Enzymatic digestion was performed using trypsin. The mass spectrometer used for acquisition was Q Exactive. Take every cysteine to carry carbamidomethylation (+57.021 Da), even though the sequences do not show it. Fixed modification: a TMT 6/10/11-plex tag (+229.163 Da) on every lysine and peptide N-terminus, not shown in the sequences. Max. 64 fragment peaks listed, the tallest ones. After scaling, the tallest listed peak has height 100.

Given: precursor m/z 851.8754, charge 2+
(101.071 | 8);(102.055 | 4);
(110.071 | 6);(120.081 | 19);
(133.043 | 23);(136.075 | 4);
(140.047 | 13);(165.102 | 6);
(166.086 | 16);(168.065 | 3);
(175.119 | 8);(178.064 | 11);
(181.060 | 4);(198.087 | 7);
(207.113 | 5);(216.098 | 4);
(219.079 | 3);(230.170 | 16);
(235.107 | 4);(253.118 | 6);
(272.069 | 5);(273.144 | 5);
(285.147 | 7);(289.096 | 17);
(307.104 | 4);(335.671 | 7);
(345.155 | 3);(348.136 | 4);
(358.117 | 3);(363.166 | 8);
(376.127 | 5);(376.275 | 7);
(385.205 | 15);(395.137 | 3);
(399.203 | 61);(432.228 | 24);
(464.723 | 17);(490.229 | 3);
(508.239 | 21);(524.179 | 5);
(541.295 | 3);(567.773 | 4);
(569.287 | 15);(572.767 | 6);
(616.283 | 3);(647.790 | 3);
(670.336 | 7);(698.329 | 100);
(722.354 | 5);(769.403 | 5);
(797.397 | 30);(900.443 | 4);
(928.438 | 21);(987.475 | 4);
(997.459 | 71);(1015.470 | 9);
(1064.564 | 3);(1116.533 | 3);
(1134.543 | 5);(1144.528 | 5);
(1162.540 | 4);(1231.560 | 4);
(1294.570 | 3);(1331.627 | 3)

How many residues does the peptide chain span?
12 residues.

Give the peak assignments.
101.071 -> imm Q, 102.055 -> imm E, 110.071 -> imm H, 120.081 -> imm F, 133.043 -> imm C(cam), 166.086 -> y1, 198.087 -> internal QS-H2O, 216.098 -> internal QS, 219.079 -> internal MS, 230.170 -> intact tag, 235.107 -> y2-H2O, 253.118 -> y2, 289.096 -> internal CQ, 358.117 -> internal CQS-H2O, 363.166 -> y3-H2O, 376.127 -> internal CQS, 395.137 -> internal SFC, 432.228 -> b2, 464.723 -> b6++, 508.239 -> b7++, 524.179 -> y4-NH3, 541.295 -> a3, 569.287 -> b3, 572.767 -> b8-H2O++, 670.336 -> a4, 698.329 -> b4, 769.403 -> a5, 797.397 -> b5, 900.443 -> a6, 928.438 -> b6, 987.475 -> a7, 997.459 -> b7-H2O, 1015.470 -> b7, 1134.543 -> a8, 1144.528 -> b8-H2O, 1162.540 -> b8

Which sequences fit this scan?
- SDHEVMSFCQSF (high)

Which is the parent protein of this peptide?
Glutamate dehydrogenase (NEMVEDRAFT_v1g227888, A7RFX2), residues 145 to 156.